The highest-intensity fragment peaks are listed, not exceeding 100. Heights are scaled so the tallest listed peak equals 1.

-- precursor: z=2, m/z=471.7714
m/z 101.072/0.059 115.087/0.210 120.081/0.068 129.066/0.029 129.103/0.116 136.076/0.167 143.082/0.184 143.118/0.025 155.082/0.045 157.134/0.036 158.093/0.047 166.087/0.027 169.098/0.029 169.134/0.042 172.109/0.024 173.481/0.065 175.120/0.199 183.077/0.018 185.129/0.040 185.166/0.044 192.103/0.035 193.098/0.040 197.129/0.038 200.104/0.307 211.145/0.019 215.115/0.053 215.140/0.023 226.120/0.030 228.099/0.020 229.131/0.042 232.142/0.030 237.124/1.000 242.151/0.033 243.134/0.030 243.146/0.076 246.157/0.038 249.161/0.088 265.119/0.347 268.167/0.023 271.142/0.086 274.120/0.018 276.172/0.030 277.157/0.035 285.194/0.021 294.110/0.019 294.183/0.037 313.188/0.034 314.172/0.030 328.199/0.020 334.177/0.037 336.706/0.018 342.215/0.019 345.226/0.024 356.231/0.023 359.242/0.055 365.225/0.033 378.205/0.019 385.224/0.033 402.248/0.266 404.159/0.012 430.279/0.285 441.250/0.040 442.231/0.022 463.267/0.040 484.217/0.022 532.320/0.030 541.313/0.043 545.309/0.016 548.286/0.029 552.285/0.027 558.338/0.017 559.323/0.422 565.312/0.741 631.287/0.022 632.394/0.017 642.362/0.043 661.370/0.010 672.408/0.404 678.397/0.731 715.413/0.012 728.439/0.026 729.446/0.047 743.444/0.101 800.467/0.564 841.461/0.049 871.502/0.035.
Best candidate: AAGALEALAR
Est. probability: 0.99
Could also be: nothing close
Precursor mass error: -1.3 ppm; Intensity explained: 39%; Backbone bonds with an ion: 9 of 9; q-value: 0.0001; Protein: Cation-transporting ATPase, E1-E2 family (DVU_1993, Q72AJ9); Residues: 107-116; Taxon: Nitratidesulfovibrio vulgaris; Observed mass: 941.528 Da
Marked peaks: 115.087 [a2], 143.082 [b2], 158.093 [y1-NH3], 172.109 [a3], 175.120 [y1], 200.104 [b3], 229.131 [y2-NH3], 242.151 [int. GAL], 243.146 [a4], 246.157 [y2], 271.142 [b4], 313.188 [int. AGAL], 314.172 [int. ALE], 336.706 [y6 2+], 342.215 [y3-NH3], 359.242 [y3], 430.279 [y4], 541.313 [y5-H2O], 559.323 [y5], 672.408 [y6], 743.444 [y7], 800.467 [y8], 871.502 [y9]

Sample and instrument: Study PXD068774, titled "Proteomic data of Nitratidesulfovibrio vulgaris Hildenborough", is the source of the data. Sample from Nitratidesulfovibrio vulgaris str. Hildenborough. Cell pellets freeze-thaw lysed, deoxycholate, DTT/IAA, in-solution trypsin digestion, BSA spike, C18 ziptip desalting; nanoLC C18 120-min gradient, Orbitrap Fusion positive mode, CID MS2 in ion trap, label-free. Experimental condition: strain: Hildenborough DSM 644; material: whole cell pellet; treatment: no sulfamethoxazole; dose: 0 µM; medium: hydrogen, acetate, sulfate; time: day 31, late stationary phase; extract: tryptic digest of crude extract. The proteins had been digested by trypsin. Instrument = Orbitrap Fusion; fragmentation = HCD.